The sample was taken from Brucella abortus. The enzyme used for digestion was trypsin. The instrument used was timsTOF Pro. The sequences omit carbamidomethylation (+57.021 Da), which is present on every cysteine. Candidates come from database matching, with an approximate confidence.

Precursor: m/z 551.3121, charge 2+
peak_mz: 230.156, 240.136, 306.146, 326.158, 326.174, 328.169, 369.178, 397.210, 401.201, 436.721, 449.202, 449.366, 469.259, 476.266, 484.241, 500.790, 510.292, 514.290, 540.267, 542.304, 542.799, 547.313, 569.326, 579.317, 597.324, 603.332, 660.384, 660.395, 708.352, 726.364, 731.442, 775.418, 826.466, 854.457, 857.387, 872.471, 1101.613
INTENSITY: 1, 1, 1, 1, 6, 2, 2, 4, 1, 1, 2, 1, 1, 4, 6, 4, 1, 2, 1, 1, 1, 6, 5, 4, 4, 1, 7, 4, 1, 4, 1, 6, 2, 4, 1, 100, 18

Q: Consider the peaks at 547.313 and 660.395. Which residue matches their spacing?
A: The gap amounts to 113.082; the matching residue is leucine or isoleucine (L/I) at residue mass 113.084.

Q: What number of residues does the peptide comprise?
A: 10 residues in total.

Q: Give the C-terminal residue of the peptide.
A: Lysine, written K.

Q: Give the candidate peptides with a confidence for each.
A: {"TKPDLASLEK": "99%"}

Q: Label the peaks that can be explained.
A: {"PDLA internal": 397.210, "ASLE internal": 401.201, "b9-H2O^2+": 469.259, "y4": 476.266, "PDLAS internal": 484.241, "y9^2+": 500.790, "parent-H2O^2+": 542.304, "parent-NH3^2+": 542.799, "y5": 547.313, "PDLASL internal": 597.324, "y6": 660.395, "y7": 775.418, "b8": 826.466, "y8-H2O": 854.457, "y8": 872.471, "parent": 1101.613}

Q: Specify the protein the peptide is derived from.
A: 2,3,4,5-tetrahydropyridine-2,6-dicarboxylate N-succinyltransferase (dapD, Q576T5), residues 2 to 11.

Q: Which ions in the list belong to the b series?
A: b8.